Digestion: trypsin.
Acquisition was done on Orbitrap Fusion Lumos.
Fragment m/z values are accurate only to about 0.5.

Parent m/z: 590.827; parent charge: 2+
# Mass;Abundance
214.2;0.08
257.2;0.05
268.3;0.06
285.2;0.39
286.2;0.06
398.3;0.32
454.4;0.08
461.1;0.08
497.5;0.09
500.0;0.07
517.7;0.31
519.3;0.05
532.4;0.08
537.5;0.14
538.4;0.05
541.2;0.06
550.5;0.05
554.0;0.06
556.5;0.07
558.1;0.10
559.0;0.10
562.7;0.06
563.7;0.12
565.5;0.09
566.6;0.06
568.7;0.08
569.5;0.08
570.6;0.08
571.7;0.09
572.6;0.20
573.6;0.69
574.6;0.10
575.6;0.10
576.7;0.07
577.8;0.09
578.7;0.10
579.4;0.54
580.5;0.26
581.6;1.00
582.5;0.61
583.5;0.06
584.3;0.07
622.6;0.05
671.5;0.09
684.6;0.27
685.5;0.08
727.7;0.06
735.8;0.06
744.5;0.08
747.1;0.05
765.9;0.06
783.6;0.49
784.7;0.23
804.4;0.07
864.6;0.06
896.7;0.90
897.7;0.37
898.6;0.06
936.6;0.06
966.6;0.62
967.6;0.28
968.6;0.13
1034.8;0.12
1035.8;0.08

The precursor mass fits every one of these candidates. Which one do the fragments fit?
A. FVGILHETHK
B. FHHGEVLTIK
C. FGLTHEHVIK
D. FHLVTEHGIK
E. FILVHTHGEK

Best fit: D
Counting the matched b and y ions gives 4 for A, 6 for B, 5 for C, 13 for D and 5 for E.

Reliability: confident, 99%
Peak assignments: 581.6 precursor-18^2+, 896.7 y_8, 783.6 y_7, 285.2 b_2, 897.7 y_8 13C, 398.3 b_3, 517.7 y_9^2+, 684.6 y_6, 784.7 y_7 13C, 1034.8 b_9, 565.5 y_5-18, 497.5 b_4, 1035.8 b_9 13C, 685.5 y_6 13C, 570.6 a_5, 454.4 y_4, 268.3 b_2-17, 864.6 b_7, 727.7 b_6